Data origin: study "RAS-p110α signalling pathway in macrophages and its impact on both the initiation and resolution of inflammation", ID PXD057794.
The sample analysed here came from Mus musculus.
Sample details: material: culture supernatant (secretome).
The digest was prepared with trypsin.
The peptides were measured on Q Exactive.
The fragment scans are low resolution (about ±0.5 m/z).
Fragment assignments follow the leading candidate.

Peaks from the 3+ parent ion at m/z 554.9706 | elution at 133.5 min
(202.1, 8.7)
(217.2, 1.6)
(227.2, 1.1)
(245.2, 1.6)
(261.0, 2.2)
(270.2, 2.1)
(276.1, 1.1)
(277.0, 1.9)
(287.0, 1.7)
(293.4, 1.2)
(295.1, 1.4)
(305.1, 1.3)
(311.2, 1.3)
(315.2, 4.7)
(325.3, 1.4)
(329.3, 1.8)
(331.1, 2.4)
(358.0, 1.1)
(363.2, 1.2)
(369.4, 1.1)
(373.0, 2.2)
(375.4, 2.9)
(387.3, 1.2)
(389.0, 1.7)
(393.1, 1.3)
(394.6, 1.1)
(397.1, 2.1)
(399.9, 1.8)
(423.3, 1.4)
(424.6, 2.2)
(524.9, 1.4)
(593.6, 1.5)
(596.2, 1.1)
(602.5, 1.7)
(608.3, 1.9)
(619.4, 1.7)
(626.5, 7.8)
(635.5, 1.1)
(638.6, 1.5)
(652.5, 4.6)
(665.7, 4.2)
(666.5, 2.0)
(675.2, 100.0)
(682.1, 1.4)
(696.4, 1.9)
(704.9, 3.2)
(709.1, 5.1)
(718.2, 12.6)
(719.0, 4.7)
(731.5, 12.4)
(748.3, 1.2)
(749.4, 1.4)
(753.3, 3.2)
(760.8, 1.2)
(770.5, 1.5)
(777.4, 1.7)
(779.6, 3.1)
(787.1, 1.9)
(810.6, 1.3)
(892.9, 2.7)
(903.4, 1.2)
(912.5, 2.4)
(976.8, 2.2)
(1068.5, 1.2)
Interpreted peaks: 202.1 is b2, 315.2 is b3, 375.4 is y6^2+, 626.5 is y10^2+, 652.5 is y5, 675.2 is y11^2+, 731.5 is y12^2+ or y6-18, 779.6 is y13-18^2+, 912.5 is y7
Peptide call: SNIPLLLYPQDHPR - 0.99
Monoisotopic mass: 1661.8889 Da; Mass error: +0.6 ppm; Matched intensity: 57%; Bond coverage: 6 of 13; Protein match: Prosaposin (Psap, Q61207); Location: 172-185; Taxon: Mus musculus; Observed mass: 1661.890 Da; Cleavage: one end was not made by the enzyme; Order not shown by the fragments: S1-N2, Q10-R14